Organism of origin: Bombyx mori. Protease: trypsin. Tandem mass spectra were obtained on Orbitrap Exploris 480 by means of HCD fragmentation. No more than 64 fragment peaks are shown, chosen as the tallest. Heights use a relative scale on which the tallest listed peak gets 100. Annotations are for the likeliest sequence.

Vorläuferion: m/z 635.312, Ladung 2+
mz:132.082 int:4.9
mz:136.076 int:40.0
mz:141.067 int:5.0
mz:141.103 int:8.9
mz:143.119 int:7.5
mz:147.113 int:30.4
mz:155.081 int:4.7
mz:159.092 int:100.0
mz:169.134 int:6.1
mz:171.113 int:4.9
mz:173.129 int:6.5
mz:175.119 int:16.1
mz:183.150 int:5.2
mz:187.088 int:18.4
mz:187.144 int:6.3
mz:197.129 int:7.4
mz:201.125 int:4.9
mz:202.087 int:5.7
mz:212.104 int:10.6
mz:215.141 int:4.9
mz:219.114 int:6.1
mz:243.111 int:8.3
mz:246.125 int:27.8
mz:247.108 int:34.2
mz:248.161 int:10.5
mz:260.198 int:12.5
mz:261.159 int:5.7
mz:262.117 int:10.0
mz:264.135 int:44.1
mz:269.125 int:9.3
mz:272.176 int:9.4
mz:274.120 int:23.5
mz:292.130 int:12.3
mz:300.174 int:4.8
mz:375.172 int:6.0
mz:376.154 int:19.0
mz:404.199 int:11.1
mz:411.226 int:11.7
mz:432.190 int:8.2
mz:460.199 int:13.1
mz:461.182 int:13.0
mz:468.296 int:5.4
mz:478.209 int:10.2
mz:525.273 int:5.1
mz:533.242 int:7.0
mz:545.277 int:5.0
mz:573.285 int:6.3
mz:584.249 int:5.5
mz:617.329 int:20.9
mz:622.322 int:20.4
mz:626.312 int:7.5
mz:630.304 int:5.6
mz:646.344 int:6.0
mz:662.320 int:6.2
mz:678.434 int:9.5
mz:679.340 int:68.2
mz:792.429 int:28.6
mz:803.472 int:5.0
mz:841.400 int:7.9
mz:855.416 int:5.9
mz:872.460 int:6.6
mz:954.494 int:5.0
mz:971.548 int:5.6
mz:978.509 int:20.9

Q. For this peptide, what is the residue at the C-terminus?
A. Lysine, written K.

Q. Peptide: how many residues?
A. 10 residues in total.

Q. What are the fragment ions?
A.
- 147.11: y1+ +K
- 248.16: y2+ +T
- 411.23: y3+ +Y
- 525.27: y4+ +N
- 622.32: y5+ +P
- 679.34: y6+ +G
- 792.43: y7+ +L
- 978.51: y8+ +W
- 292.13: b2+ +QY
- 478.21: b3+ +W
- 662.32: y6-NH3+
- 274.12: b2-H2O+
- 460.20: b3-H2O+
- 461.18: b3-NH3+
- 573.29: b4-H2O+
- 630.30: b5-H2O+
- 841.40: b7-H2O+
- 264.14: a2+
- 626.31: prec-H2O++
- 143.12: internal LG-CO
- 155.08: internal GP
- 171.11: internal LG
- 212.10: internal PN
- 269.13: internal GPN
- 272.18: internal WL-CO
- 300.17: internal WL
- 432.19: internal GPNY
- 136.08: immonium Y
- 159.09: immonium W

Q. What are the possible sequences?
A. QYWLGPNYTK (prob. 90%)

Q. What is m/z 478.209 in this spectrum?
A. The peak at m/z 478.209 comes from b3+, that is, the first 3 residues (QYW), charge 1+.